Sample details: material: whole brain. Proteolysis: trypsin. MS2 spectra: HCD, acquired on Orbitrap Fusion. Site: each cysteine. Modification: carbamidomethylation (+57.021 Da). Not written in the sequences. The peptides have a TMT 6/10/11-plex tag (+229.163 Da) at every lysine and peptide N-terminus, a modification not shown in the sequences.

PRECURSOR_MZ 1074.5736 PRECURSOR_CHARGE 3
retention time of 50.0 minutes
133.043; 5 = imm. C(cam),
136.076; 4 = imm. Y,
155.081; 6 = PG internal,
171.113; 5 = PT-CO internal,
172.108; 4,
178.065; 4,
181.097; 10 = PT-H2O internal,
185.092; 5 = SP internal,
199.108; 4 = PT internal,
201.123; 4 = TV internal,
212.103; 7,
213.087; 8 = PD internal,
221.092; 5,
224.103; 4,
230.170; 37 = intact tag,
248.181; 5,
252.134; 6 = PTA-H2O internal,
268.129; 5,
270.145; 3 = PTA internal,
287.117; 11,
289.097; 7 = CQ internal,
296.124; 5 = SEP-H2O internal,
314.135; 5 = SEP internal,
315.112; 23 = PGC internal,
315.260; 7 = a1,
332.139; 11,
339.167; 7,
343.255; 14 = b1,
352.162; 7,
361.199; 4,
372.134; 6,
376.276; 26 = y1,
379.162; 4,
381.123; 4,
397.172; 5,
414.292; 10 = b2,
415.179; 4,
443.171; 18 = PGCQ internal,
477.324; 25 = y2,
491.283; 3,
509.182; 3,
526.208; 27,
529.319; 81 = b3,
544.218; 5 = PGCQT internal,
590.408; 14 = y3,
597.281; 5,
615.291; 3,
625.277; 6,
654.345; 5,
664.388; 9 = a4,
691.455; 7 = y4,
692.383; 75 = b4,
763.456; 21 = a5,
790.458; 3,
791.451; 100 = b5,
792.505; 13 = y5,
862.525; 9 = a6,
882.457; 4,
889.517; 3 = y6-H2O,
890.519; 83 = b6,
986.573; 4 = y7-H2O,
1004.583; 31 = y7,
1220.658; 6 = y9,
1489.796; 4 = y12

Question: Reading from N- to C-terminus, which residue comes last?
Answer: Lysine, symbol K.

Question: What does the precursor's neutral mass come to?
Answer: 3220.699 Da, where the mass equals 3 times (m/z − 1.00728).

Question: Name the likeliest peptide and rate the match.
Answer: LADYVVPGCQTVLSPTASEPDTTLTK
Match probability: 99%